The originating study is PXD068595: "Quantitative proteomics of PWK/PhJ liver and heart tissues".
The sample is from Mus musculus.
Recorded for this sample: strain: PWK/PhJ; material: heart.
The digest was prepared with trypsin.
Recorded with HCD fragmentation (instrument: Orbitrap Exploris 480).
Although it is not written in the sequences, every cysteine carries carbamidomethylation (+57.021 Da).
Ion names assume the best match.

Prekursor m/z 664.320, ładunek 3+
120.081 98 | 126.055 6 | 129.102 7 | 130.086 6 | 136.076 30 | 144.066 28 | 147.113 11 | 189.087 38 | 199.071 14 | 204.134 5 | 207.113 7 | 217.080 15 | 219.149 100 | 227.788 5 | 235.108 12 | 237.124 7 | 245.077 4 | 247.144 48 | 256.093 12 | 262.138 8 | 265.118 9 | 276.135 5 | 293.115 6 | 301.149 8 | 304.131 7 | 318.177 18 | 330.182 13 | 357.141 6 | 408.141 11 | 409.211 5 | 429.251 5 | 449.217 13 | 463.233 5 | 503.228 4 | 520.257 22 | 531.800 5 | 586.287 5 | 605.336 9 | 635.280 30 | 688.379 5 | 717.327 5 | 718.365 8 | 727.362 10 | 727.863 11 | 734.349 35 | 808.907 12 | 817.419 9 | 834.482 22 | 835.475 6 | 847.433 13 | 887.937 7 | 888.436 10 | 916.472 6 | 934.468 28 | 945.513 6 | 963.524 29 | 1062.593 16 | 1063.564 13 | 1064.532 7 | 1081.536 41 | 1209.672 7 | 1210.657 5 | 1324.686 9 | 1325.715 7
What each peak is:
147.11 y1 +K
262.14 y2 +D
409.21 y3 +F
834.48 y7
963.52 y8 +E
1062.59 y9 +V
531.80 y9 2+
1209.67 y10 +F
605.34 y10 2+
1324.69 y11 +D
727.36 y12 2+ +E
808.91 y13 2+ +Y
887.94 y15 2+ +GT
217.08 b2 +DT
129.10 y1-H2O
130.09 y1-NH3
945.51 y8-H2O
718.37 y12-H2O 2+
199.07 b2-H2O
256.09 b3-H2O
357.14 b4-H2O
189.09 a2
408.14 internal YED
120.08 imm F
136.08 imm Y
727.86 y12 2+ 13C
888.44 y15 2+ 13C
Peptide candidates:
#1 DTGTYEDFVEGLRVFDK (0.99)
Bonds covered: 11 of 16
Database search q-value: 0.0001
Source protein: Myosin light chain 3 (Myl3, P09542)
Location: 135-151
Organism: Mus musculus
Neutral mass: 1989.938 Da
Order not fixed by the main ion series: D1-T2, G3-T4, G11-V14